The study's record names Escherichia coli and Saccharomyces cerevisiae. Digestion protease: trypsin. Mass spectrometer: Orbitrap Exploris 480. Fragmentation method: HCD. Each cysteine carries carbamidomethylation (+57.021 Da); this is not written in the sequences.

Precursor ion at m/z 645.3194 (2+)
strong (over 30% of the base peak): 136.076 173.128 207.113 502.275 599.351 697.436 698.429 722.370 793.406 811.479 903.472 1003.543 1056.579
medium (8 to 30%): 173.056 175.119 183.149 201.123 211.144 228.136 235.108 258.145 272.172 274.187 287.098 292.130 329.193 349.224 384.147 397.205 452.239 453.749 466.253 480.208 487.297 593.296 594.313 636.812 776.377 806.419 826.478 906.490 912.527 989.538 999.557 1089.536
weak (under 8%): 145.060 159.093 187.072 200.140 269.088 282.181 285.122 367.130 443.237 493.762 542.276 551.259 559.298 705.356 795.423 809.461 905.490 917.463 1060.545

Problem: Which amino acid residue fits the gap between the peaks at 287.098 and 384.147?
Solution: Here the gap is 97.049, a match for proline (P) with its residue mass of 97.053.

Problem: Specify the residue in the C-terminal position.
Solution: Arginine, written R.

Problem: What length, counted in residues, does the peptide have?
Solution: It has 12 residues.

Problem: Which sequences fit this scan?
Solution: DGNPLAQQHGPR
Confidence: 99%

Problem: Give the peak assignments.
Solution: 175.119 [y1], 272.172 [y2], 329.193 [y3], 466.253 [y4], 594.313 [y5], 722.370 [y6], 793.406 [y7], 397.205 [y7^2], 906.490 [y8], 453.749 [y8^2], 1003.543 [y9], 502.275 [y9^2], 559.298 [y10^2], 173.056 [b2], 287.098 [b3], 384.147 [b4], 776.377 [y7-NH3], 493.762 [y9-NH3^2], 269.088 [b3-H2O], 480.208 [b5-NH3], 145.060 [a2], 636.812 [p-NH3^2], 282.181 [internal-PLA]

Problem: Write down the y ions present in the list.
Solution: y1, y2, y3, y4, y5, y6, y7, y8, y9 and y10.

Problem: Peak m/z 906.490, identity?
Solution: The ion y8 gives the peak at m/z 906.490; it corresponds to the last 8 residues (LAQQHGPR), charge 1+.

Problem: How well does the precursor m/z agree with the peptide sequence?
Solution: We calculate m/z 645.3209, so the error is -2.3 ppm.

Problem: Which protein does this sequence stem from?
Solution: Ribosomal small subunit pseudouridine synthase A (rsuA, P0AA45, Escherichia coli), residues 50 to 61.